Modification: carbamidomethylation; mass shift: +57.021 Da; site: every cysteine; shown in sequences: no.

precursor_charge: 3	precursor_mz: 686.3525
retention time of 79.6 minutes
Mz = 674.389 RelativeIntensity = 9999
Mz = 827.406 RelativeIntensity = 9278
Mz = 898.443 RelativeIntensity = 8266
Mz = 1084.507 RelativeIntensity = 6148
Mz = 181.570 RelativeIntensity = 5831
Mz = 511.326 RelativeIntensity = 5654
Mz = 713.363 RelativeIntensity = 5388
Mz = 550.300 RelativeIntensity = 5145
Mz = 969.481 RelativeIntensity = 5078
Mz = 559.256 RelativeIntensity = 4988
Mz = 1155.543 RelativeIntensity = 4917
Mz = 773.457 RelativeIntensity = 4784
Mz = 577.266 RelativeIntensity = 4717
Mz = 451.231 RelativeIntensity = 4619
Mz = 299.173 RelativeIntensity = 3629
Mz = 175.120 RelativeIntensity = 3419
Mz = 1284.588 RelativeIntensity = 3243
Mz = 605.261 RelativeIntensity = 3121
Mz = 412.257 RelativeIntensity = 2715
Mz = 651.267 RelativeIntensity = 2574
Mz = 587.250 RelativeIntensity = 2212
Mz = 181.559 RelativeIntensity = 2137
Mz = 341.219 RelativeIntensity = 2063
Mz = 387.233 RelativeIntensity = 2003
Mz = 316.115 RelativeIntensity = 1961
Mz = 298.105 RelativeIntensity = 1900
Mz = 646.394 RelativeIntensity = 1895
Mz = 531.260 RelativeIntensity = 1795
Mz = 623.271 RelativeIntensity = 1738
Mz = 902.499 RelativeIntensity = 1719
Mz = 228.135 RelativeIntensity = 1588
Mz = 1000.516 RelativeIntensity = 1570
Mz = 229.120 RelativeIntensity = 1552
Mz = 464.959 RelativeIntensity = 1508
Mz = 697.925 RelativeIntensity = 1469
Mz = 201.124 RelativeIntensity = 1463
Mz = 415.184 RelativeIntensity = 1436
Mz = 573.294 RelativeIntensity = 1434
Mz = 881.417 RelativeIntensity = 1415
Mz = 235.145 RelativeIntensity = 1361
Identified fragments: 175.120 (y1); 201.124 (int VE-CO); 228.135 (b2); 229.120 (int VE); 298.105 (int EAD-H2O); 299.173 (b3); 316.115 (int EAD); 341.219 (int GALV); 387.233 (b7^2); 412.257 (b4); 415.184 (int VEAD); 451.231 (y3); 511.326 (b5); 550.300 (y4); 646.394 (a6); 674.389 (b6); 713.363 (y5); 773.457 (b7); 827.406 (y6); 881.417 (y7-NH3); 898.443 (y7); 902.499 (b8); 969.481 (y8); 1084.507 (y9); 1155.543 (y10); 1284.588 (y11)
Potential peptides:
1. K[Acetyl]GALVYVEADAANYVFER 0.90
2. [Acetyl]-KGALVYVEADAANYVFER 0.10
Calculated monoisotopic mass: 2056.0266 Da; Matched intensity: 74%; Bonds covered: 15 of 17; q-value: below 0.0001; Protein: Single-stranded DNA-binding protein RIM1, mitochondrial (RIM1, P32445); Residues: 80-97; Precursor neutral mass: 2056.036 Da; Stretches of unproven order: K1-G2, F16-E17

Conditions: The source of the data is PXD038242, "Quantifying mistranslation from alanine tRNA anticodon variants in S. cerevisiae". The sample comes from Saccharomyces cerevisiae. Conditions of this sample: material: cells; medium: medium lacking leucine and uracil. Protease for the digest: trypsin. MS/MS on Orbitrap Eclipse, fragmentation by HCD.